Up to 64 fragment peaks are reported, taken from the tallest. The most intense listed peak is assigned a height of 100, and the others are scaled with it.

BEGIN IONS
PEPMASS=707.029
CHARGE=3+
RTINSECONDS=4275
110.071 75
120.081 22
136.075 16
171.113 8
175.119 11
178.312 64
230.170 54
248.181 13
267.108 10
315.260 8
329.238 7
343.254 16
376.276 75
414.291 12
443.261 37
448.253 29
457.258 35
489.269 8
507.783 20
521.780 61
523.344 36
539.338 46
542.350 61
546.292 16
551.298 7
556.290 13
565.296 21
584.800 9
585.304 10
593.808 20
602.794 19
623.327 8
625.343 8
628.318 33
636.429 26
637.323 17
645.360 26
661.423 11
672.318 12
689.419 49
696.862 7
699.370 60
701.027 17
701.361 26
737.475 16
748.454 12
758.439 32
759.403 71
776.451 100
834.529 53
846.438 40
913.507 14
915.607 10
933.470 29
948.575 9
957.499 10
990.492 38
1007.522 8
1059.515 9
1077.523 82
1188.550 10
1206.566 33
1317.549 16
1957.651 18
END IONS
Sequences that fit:
1. (+229.16)-LAQFSHESGSFC(+57.02)YK(+229.16) (secure, 99%)
Mods: a TMT 6/10/11-plex tag on the N-terminus, carbamidomethylation on C12 and a TMT 6/10/11-plex tag on K14
Molecular formula: C90[13C]8H145N21[15N]2O27S
Matched intensity: 69%
Order not fixed by the main ion series: none
Peak identities:
* 376.276 = y1
* 539.338 = y2
* 699.370 = y3
* 846.438 = y4
* 933.470 = y5
* 990.492 = y6
* 1077.523 = y7
* 1206.566 = y8
* 672.318 = y9++
* 343.254 = b1
* 414.291 = b2
* 542.350 = b3
* 689.419 = b4
* 776.451 = b5
* 913.507 = b6
* 457.258 = b6++
* 521.780 = b7++
* 565.296 = b8++
* 593.808 = b9++
* 637.323 = b10++
* 1059.515 = y7-H2O
* 1188.550 = y8-H2O
* 758.439 = b5-H2O
* 448.253 = b6-H2O++
* 556.290 = b8-H2O++
* 584.800 = b9-H2O++
* 628.318 = b10-H2O++
* 315.260 = a1
* 661.423 = a4
* 748.454 = a5
* 701.027 = prec-H2O+++
* 267.108 = internal HE
* 110.071 = immonium H
* 120.081 = immonium F
* 136.075 = immonium Y
* 230.170 = whole tag
* 585.304 = b9-H2O++ M+1
* 701.361 = prec-H2O+++ M+1

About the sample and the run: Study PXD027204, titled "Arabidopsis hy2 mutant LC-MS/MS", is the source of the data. organism=Arabidopsis thaliana. Recorded for this sample: strain: Col-4; material: seedlings; genotype: wild type; medium: half-strength Murashige and Skoog, 1% sucrose, agar; fraction: 5. Digestion was done with trypsin. The mass spectrometer used was Orbitrap Fusion Lumos, with HCD as the fragmentation method.